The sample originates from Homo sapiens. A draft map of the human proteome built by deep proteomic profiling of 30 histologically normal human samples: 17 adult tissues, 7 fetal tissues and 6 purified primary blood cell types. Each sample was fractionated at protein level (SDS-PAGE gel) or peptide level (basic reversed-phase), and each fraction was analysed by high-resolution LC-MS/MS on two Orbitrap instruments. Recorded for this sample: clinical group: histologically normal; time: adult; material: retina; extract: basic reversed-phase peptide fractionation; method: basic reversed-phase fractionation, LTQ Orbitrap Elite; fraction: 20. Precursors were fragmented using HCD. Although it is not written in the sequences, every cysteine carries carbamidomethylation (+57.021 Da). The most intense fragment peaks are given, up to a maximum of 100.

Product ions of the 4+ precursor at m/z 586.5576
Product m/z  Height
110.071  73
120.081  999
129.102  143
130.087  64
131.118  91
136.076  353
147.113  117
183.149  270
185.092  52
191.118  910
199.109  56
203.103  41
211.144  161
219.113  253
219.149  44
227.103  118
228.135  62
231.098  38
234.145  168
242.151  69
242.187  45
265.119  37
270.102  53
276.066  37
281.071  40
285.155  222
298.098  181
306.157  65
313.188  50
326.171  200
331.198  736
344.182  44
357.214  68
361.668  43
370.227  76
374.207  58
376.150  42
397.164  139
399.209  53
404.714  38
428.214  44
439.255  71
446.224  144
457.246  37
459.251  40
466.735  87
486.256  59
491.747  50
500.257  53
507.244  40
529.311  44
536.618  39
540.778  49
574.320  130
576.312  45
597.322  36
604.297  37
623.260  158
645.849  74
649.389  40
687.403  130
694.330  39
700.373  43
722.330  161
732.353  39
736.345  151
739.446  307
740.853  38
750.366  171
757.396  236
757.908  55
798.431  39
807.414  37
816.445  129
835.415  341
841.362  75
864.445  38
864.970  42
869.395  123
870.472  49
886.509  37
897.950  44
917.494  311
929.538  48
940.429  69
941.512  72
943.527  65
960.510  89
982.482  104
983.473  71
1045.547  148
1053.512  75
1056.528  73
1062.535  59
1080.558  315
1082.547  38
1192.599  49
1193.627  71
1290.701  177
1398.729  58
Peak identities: 147.113 is y1 +K; 234.145 is y2 +S; 331.198 is y3 +P; 446.224 is y4 +D; 574.320 is y5 +K; 687.403 is y6 +L; 816.445 is y7 +E; 917.494 is y8 +T; 459.251 is y8++; 1080.558 is y9 +Y; 540.778 is y9++; 1193.627 is y10 +I; 597.322 is y10++; 1290.701 is y11 +P; 645.849 is y11++; 864.970 is y15++; 219.113 is b2 +AF; 841.362 is b7; 940.429 is b8 +V; 1053.512 is b9 +L; 129.102 is y1-H2O; 130.087 is y1-NH3; 313.188 is y3-H2O; 428.214 is y4-H2O; 798.431 is y7-H2O; 1062.535 is y9-H2O; 191.118 is a2; 183.149 is int. LP-CO; 185.092 is int. PS; 199.109 is int. PE-CO; 203.103 is int. TE-CO; 211.144 is int. LP; 227.103 is int. PE; 231.098 is int. TE; 242.187 is int. LK; 265.119 is int. YT; 270.102 is int. CH-CO; 298.098 is int. CH; 326.171 is int. PEV; 344.182 is int. TEL; 357.214 is int. LKD; 374.207 is int. PIY; 397.164 is int. VCH; 439.255 is int. PEVL; 486.256 is int. ELKD; 507.244 is int. IYTE; 604.297 is int. PIYTE; 649.389 is int. PEVLPI; 110.071 is imm(H); 120.081 is imm(F); 136.076 is imm(Y)
Match: AFVCHPEVLPIYTELKDPSK (99%)
Calculated mass: 2342.1981 Da
Error: +1.4 ppm
Intensity explained: 65%
Backbone bonds with an ion: 15 of 19
Species: Homo sapiens
Neutral mass: 2342.201 Da